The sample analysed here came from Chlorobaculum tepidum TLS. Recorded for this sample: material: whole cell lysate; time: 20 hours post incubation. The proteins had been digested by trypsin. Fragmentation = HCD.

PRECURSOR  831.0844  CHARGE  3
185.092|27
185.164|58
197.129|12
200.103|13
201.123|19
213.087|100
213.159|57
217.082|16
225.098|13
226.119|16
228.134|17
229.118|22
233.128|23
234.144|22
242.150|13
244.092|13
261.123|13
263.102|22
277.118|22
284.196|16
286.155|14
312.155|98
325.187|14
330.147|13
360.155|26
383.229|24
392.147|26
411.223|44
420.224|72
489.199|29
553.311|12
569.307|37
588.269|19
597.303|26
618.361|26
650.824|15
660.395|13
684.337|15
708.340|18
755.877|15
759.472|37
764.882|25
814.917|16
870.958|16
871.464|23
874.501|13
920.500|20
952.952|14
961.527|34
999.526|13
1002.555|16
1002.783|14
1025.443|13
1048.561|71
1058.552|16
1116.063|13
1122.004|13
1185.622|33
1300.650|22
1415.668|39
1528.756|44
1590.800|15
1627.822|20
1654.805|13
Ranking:
1. YPDFEVIVLDDHSSDSTLAVLR 0.99
Modified residues: none | Formula: C111H171N27O38 | Error: +1.4 ppm | Source protein: Glycosyl transferase (CT1987, Q8KB11) | Precursor neutral mass: 2490.231 Da | Order taken from the database: Y1-P2, F4-E5, S16-R22
Assigned peaks:
a2: 233.128
b2: 261.123
int. LAV: 284.196
int. PDF: 360.155
int. DFE: 392.147
int. PDFE: 489.199
int. PDFEV: 588.269
y12^2: 650.824
y13^2: 708.340
y14-18^2: 755.877
y7: 759.472
y14^2: 764.882
y16^2: 870.958
y16^2+i: 871.464
y8: 874.501
y17^2: 920.500
y9: 961.527
y10: 1048.561
y19^2: 1058.552
y20^2: 1116.063
y11: 1185.622
y12: 1300.650
y13: 1415.668
y14: 1528.756
y15: 1627.822